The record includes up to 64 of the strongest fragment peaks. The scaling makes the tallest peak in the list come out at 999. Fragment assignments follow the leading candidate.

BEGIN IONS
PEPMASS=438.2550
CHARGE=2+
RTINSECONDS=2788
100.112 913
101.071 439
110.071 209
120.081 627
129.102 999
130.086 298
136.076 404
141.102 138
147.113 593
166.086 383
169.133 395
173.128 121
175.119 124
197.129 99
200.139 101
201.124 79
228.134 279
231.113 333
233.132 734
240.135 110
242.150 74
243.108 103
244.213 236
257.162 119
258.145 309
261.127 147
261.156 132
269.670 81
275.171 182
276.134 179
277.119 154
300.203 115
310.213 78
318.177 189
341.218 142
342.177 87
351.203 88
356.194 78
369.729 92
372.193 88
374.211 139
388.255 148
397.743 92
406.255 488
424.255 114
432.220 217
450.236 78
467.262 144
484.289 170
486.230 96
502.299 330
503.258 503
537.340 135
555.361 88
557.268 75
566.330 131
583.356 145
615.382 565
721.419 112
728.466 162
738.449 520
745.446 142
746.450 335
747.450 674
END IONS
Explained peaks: {"147.113": "y1 +K", "275.171": "y2 +Q", "388.255": "y3 +L", "502.299": "y4 +N", "615.382": "y5 +L", "728.466": "y6 +L", "261.127": "b2 +M[+15.9949]L", "374.211": "b3 +L", "129.102": "y1-H2O", "130.086": "y1-NH3", "257.162": "y2-H2O", "258.145": "y2-NH3", "484.289": "y4-H2O", "197.129": "b2-CH4SO", "310.213": "b3-CH4SO", "424.255": "b4-CH4SO", "537.340": "b5-CH4SO", "233.132": "a2", "406.255": "parent-CH4SO++", "341.218": "int. LLN", "356.194": "int. NLQ", "101.071": "Q immonium"}
Putative peptide: M[+15.9949]LLNLQK
Probability: 99%
Modifications: oxidation on M1 | Formula: C38H70N10O11S | Calculated monoisotopic mass: 874.4946 Da | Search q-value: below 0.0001 | Order not shown by the fragments: none

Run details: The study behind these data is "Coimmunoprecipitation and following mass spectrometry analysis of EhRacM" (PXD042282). The origin of the sample is Entamoeba histolytica HM-1:IMSS. Conditions of this sample: strain: HM-1:IMSS; material: trophozoites; genotype: HA-EhRacM overexpression; treatment: DSP crosslinking; medium: BIS medium; extract: anti-HA co-immunoprecipitation eluate. Protease for the digest: trypsin. Run on Orbitrap Fusion Lumos.